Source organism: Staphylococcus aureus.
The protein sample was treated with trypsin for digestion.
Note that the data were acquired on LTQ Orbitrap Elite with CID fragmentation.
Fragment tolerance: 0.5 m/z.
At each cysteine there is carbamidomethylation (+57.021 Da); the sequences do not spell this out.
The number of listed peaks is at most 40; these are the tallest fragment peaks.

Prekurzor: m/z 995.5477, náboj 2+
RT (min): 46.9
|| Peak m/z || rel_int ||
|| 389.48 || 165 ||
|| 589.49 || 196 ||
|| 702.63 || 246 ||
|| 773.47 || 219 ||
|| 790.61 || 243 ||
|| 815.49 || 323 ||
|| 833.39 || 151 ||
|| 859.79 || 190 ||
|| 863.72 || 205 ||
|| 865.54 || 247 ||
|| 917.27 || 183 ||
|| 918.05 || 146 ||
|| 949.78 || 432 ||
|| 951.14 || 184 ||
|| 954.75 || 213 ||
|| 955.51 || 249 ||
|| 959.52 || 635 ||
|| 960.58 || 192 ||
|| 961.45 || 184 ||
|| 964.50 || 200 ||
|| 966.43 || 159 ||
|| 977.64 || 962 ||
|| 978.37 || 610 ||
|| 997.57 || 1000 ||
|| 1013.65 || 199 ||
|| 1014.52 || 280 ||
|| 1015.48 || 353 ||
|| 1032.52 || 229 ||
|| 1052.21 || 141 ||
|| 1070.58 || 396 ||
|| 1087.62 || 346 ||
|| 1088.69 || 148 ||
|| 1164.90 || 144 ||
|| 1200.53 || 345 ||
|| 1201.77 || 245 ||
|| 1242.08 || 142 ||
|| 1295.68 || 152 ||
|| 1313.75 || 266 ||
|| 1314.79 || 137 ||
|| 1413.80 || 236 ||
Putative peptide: LFTSEVILQGEAIAEGKGK (99%)
Mass error: +1.3 ppm | Cleavages seen: 9 of 18 | Protein: Ribonuclease 3 (rnc, Q931T1)
Fragment annotation:
- 389.48: y4
- 589.49: y6
- 702.63: y7
- 773.47: y8
- 959.52: y10
- 1087.62: y11
- 1200.53: y12
- 1313.75: y13
- 865.54: y17^2+
- 790.61: b7
- 1295.68: y13-H2O
- 1013.65: b9-H2O
- 1014.52: b9-NH3
- 1070.58: b10-H2O or y11-NH3
- 960.58: y10 13C
- 1314.79: y13 13C